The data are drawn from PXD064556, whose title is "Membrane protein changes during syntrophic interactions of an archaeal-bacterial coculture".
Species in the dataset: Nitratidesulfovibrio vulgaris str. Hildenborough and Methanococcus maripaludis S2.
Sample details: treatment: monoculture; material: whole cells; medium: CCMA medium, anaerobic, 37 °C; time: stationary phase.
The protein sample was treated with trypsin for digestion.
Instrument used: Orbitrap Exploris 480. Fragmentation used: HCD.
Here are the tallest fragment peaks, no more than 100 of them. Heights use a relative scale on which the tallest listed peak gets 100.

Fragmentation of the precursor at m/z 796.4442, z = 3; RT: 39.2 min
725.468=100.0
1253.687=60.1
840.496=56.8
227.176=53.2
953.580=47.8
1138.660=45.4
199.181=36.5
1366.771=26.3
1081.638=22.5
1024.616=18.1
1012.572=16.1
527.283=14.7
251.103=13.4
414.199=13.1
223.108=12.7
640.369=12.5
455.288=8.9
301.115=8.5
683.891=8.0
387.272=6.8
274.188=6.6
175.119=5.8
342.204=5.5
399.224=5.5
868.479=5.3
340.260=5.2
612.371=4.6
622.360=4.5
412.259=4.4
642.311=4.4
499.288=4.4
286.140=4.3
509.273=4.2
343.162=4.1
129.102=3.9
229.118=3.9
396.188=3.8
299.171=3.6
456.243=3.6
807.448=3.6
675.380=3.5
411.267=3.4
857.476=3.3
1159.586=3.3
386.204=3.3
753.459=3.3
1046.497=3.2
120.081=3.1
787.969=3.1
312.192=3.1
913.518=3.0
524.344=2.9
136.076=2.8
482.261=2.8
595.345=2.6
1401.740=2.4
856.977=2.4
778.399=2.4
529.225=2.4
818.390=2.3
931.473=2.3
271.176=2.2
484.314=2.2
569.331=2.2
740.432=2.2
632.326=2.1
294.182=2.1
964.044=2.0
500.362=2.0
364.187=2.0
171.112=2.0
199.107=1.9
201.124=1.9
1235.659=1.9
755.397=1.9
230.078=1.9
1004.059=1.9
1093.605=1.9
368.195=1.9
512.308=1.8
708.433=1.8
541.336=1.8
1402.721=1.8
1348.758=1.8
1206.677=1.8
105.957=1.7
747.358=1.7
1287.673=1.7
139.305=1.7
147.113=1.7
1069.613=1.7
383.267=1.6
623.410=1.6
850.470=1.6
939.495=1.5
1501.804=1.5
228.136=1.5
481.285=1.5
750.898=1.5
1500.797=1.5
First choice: SYIPTLVIVNKIDLADEENLK
Est. probability: 0.90
Close rivals: none close
Mods: none; Chemical formula: C108H179N25O35; Explained intensity: 12%; From protein: GTP1/OBG family:ATP/GTP-binding site motif A (P-loop):TGS domain:Small GTP-binding protein domain (MMP1443, Q6LXA9); Location: 241-261; Species: Methanococcus maripaludis; Neutral mass: 2386.311 Da; Residues whose order the peaks leave open: S1-Y2, E17-L20
What each peak is: 147.113 y1, 632.326 y5, 747.358 y6, 818.390 y7, 931.473 y8, 1046.497 y9, 1159.586 y10, 1287.673 y11, 1401.740 y12, 1500.797 y13, 750.898 y13 2+, 807.448 y14 2+, 856.977 y15 2+, 913.518 y16 2+, 964.044 y17 2+, 1012.572 y18 2+, 251.103 b2, 364.187 b3, 675.380 b6, 129.102 y1-H2O, 1004.059 y18-NH3 2+, 223.108 a2, 136.076 imm. Y, 857.476 y15 2+ iso1, 1501.804 y13 iso1
Likely co-fragmented peptide: LLLDGGAIDPQLIVR, charge 2, m/z 796.97; its peaks: 175.119 y1, 227.176 b2, 274.188 y2, 340.260 b3, 387.272 y3, 455.288 b4, 512.308 b5, 569.331 b6, 640.369 b7, 725.468 y6, 840.496 y7, 868.479 b9, 953.580 y8, 1024.616 y9, 1081.638 y10, 1138.660 y11, 1206.677 b12, 1253.687 y12, 1366.771 y13